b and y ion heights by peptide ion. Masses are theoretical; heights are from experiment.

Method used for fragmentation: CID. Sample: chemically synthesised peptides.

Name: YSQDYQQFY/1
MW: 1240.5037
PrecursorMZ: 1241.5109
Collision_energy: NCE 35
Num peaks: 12
379.16 2 b(3)
457.21 2 y(3)
494.19 7 b(4)
585.27 8 y(4)
657.25 9 b(5)
748.33 6 y(5)
785.31 26 b(6)
863.36 3 y(6)
913.37 44 b(7)
991.42 7 y(7)
1060.44 100 b(8)
1078.45 2 y(8)

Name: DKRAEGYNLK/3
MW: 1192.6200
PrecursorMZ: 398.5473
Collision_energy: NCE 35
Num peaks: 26
147.11 42 y(1)
200.62 9 b(3)(2+)
236.14 4 b(4)(2+)
244.13 12 b(2)
260.20 15 y(2)
269.16 12 y(4)(2+)
300.66 15 b(5)(2+)
329.17 19 b(6)(2+)
362.19 33 y(6)(2+)
374.24 34 y(3)
397.71 1 y(7)(2+)
400.23 2 b(3)
410.70 20 b(7)(2+)
467.72 42 b(8)(2+)
471.27 22 b(4)
475.76 84 y(8)(2+)
524.26 100 b(9)(2+)
537.30 15 y(4)
539.80 19 y(9)(2+)
594.32 28 y(5)
600.31 8 b(5)
657.33 6 b(6)
723.37 3 y(6)
794.40 3 y(7)
820.39 4 b(7)
934.44 5 b(8)

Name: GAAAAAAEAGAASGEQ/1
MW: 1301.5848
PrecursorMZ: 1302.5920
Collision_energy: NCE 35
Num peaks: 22
413.21 3 b(6)
420.17 3 y(4)
484.25 3 b(7)
491.21 2 y(5)
562.25 2 y(6)
613.29 17 b(8)
619.27 8 y(7)
684.33 33 b(9)
690.31 28 y(8)
741.35 30 b(10)
812.39 69 b(11)
819.35 14 y(9)
883.43 70 b(12)
890.39 19 y(10)
961.42 10 y(11)
970.46 47 b(13)
1027.48 12 b(14)
1032.46 8 y(12)
1103.50 6 y(13)
1156.52 100 b(15)
1174.53 7 y(14)
1245.57 1 y(15)

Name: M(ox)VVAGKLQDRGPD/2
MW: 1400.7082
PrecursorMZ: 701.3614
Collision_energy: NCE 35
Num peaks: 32
231.10 3 y(2)
247.11 13 b(2)
288.12 3 y(3)
344.16 1 y(6)(2+)
346.18 45 b(3)
358.21 1 b(7)(2+)
417.22 10 b(4)
422.24 1 b(8)(2+)
444.22 75 y(4)
464.75 7 y(8)(2+)
474.24 4 b(5)
493.26 19 y(9)(2+)
528.78 30 y(10)(2+)
557.81 20 b(10)(2+)
559.25 31 y(5)
578.31 63 y(11)(2+)
586.32 12 b(11)(2+)
602.33 11 b(6)
627.84 6 y(12)(2+)
634.84 14 b(12)(2+)
687.31 27 y(6)
715.42 9 b(7)
800.39 97 y(7)
843.48 8 b(8)
928.48 25 y(8)
958.50 43 b(9)
985.51 100 y(9)
1056.54 100 y(10)
1114.60 4 b(10)
1155.61 38 y(11)
1171.63 3 b(11)
1254.68 1 y(12)

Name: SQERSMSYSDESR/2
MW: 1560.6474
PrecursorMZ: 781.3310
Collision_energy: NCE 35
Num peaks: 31
262.15 26 y(2)
345.14 1 b(3)
360.16 1 b(6)(2+)
378.66 1 y(6)(2+)
391.19 45 y(3)
422.18 1 y(7)(2+)
485.21 1 b(8)(2+)
501.24 8 b(4)
506.22 3 y(4)
528.72 1 b(9)(2+)
531.21 1 y(9)(2+)
586.24 1 b(10)(2+)
588.27 2 b(5)
593.25 8 y(5)
609.26 39 y(10)(2+)
673.79 5 y(11)(2+)
694.28 1 b(12)(2+)
719.31 7 b(6)
756.32 11 y(6)
806.35 6 b(7)
843.35 16 y(7)
969.41 10 b(8)
974.39 9 y(8)
1056.44 6 b(9)
1061.42 24 y(9)
1171.47 100 b(10)
1217.52 1 y(10)
1300.51 54 b(11)
1346.56 1 y(11)
1387.54 6 b(12)
1474.62 1 y(12)

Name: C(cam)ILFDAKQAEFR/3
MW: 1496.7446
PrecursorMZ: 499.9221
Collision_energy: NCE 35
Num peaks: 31
175.12 1 y(1)
226.12 1 y(3)(2+)
261.64 1 y(4)(2+)
274.12 12 b(2)
322.19 9 y(2)
325.67 1 y(5)(2+)
387.21 8 b(3)
389.71 2 y(6)(2+)
425.23 38 y(7)(2+)
451.23 2 y(3)
482.75 7 y(8)(2+)
488.75 2 b(8)(2+)
522.27 5 y(4)
524.27 1 b(9)(2+)
534.27 1 b(4)
556.28 13 y(9)(2+)
588.79 2 b(10)(2+)
612.82 100 y(10)(2+)
649.30 11 b(5)
650.33 13 y(5)
662.32 1 b(11)(2+)
669.36 3 y(11)(2+)
720.34 2 b(6)
778.42 1 y(6)
848.43 1 b(7)
849.46 1 y(7)
964.48 1 y(8)
976.49 1 b(8)
1047.53 1 b(9)
1111.55 1 y(9)
1176.57 1 b(10)

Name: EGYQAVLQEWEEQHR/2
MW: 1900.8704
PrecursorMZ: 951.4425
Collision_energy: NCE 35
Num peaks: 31
312.18 4 y(2)
350.13 1 b(3)
440.24 9 y(3)
478.19 1 b(4)
507.23 1 y(7)(2+)
549.23 6 b(5)
569.28 14 y(4)
648.30 11 b(6)
677.33 2 y(10)(2+)
698.32 27 y(5)
712.85 8 y(11)(2+)
761.38 10 b(7)
776.88 7 y(12)(2+)
858.41 9 y(13)(2+)
864.39 1 b(14)(2+)
884.40 45 y(6)
886.92 14 y(14)(2+)
889.44 8 b(8)
1013.44 45 y(7)
1018.48 10 b(9)
1141.50 54 y(8)
1204.56 6 b(10)
1254.59 100 y(9)
1333.61 5 b(11)
1353.65 31 y(10)
1424.69 20 y(11)
1462.65 4 b(12)
1552.75 1 y(12)
1590.71 3 b(13)
1715.81 1 y(13)
1727.77 7 b(14)

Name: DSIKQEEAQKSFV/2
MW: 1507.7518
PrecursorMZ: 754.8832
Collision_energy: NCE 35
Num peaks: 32
265.15 4 y(2)
316.15 3 b(3)
340.19 1 y(6)(2+)
351.18 1 b(6)(2+)
352.19 4 y(3)
444.25 5 b(4)
451.22 2 b(8)(2+)
469.23 1 y(8)(2+)
480.28 37 y(4)
515.25 7 b(9)(2+)
533.26 1 y(9)(2+)
572.30 16 b(5)
579.29 9 b(10)(2+)
597.31 36 y(10)(2+)
608.34 17 y(5)
622.81 71 b(11)(2+)
653.85 15 y(11)(2+)
679.38 32 y(6)
696.34 100 b(12)(2+)
697.37 81 y(12)(2+)
701.35 21 b(6)
808.42 20 y(7)
830.39 28 b(7)
901.43 19 b(8)
937.46 23 y(8)
1029.48 62 b(9)
1065.52 27 y(9)
1157.58 34 b(10)
1193.62 12 y(10)
1244.61 4 b(11)
1306.70 1 y(11)
1391.68 1 b(12)

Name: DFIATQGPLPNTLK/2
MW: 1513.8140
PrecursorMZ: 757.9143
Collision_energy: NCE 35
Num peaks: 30
260.20 2 y(2)
263.10 7 b(2)
361.24 8 y(3)
376.19 14 b(3)
420.25 1 y(8)(2+)
447.22 13 b(4)
475.29 2 y(4)
484.28 1 y(9)(2+)
534.81 4 y(10)(2+)
548.27 15 b(5)
570.32 6 y(11)(2+)
572.34 59 y(5)
626.87 17 y(12)(2+)
676.33 28 b(6)
685.42 2 y(6)
700.40 14 y(13)(2+)
733.35 23 b(7)
782.48 44 y(7)
830.40 3 b(8)
839.50 100 y(8)
943.49 39 b(9)
967.56 22 y(9)
1040.54 2 b(10)
1068.60 26 y(10)
1139.64 25 y(11)
1154.58 13 b(11)
1252.73 2 y(12)
1255.63 5 b(12)
1368.72 16 b(13)
1399.79 1 y(13)

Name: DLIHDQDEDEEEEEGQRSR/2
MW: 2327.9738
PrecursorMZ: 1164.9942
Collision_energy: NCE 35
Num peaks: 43
342.20 1 b(3)
418.25 1 y(3)
479.26 4 b(4)
541.23 1 b(9)(2+)
546.31 1 y(4)
560.25 1 y(9)(2+)
594.29 15 b(5)
603.33 12 y(5)
624.78 7 y(10)(2+)
670.27 1 b(11)(2+)
722.35 7 b(6)
732.37 10 y(6)
734.79 1 b(12)(2+)
746.81 7 y(12)(2+)
799.31 1 b(13)(2+)
804.32 1 y(13)(2+)
837.37 25 b(7)
861.42 10 y(7)
863.83 1 b(14)(2+)
868.35 25 y(14)(2+)
925.87 6 y(15)(2+)
956.37 1 b(16)(2+)
966.42 11 b(8)
990.46 10 y(8)
994.40 6 y(16)(2+)
1050.94 6 y(17)(2+)
1081.44 37 b(9)
1107.48 100 y(18)(2+)
1119.50 9 y(9)
1210.49 7 b(10)
1248.55 40 y(10)
1339.53 7 b(11)
1363.57 8 y(11)
1468.57 7 b(12)
1492.61 28 y(12)
1597.61 5 b(13)
1607.64 2 y(13)
1726.66 9 b(14)
1735.70 8 y(14)
1783.68 1 b(15)
1850.73 1 y(15)
1911.74 1 b(16)
1987.79 1 y(16)

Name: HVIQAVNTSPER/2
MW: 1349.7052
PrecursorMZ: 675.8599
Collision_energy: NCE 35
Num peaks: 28
237.13 22 b(2)
304.16 2 y(2)
324.70 1 b(6)(2+)
350.22 8 b(3)
352.17 1 y(6)(2+)
401.21 12 y(3)
432.24 1 b(8)(2+)
437.22 1 y(8)(2+)
478.28 8 b(4)
488.25 11 y(4)
501.25 1 y(9)(2+)
524.28 1 b(10)(2+)
549.31 13 b(5)
588.80 1 b(11)(2+)
589.29 8 y(5)
607.33 1 y(11)(2+)
648.38 16 b(6)
703.34 22 y(6)
762.43 6 b(7)
802.41 21 y(7)
863.47 6 b(8)
873.44 25 y(8)
950.51 9 b(9)
1001.50 31 y(9)
1047.56 1 b(10)
1114.59 100 y(10)
1176.60 4 b(11)
1213.65 7 y(11)

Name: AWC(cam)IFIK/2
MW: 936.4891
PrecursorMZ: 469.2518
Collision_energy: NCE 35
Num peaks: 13
147.11 3 y(1)
258.12 40 b(2)
260.20 4 y(2)
340.69 1 y(5)(2+)
407.27 6 y(3)
418.15 10 b(3)
433.73 10 y(6)(2+)
520.35 14 y(4)
531.24 2 b(4)
678.31 4 b(5)
680.38 100 y(5)
791.39 11 b(6)
866.46 1 y(6)

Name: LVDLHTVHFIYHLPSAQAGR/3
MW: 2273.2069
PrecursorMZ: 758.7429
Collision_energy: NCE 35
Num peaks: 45
213.16 1 b(2)
216.12 1 y(4)(2+)
295.16 1 y(6)(2+)
303.18 5 y(3)
328.19 4 b(3)
340.19 8 b(6)(2+)
343.68 3 y(7)(2+)
400.22 2 y(8)(2+)
431.24 3 y(4)
441.27 2 b(4)
458.26 1 b(8)(2+)
468.75 3 y(9)(2+)
502.27 3 y(5)
531.79 2 b(9)(2+)
550.29 5 y(10)(2+)
578.33 6 b(5)
588.33 11 b(10)(2+)
589.31 5 y(6)
606.83 2 y(11)(2+)
679.38 4 b(6)
680.36 6 y(12)(2+)
686.36 100 y(7)
738.39 48 b(12)(2+)
778.45 2 b(7)
794.94 75 b(13)(2+)
798.43 6 y(14)(2+)
799.44 19 y(8)
843.46 1 b(14)(2+)
886.98 1 b(15)(2+)
915.50 11 b(8)
917.48 19 y(16)(2+)
922.50 1 b(16)(2+)
936.50 8 y(9)
974.02 4 y(17)(2+)
1031.53 40 y(18)(2+)
1050.55 3 b(19)(2+)
1062.57 3 b(9)
1081.07 1 y(19)(2+)
1099.56 5 y(10)
1175.66 17 b(10)
1212.65 1 y(11)
1338.72 10 b(11)
1475.78 1 b(12)
1588.86 1 b(13)
1595.84 1 y(14)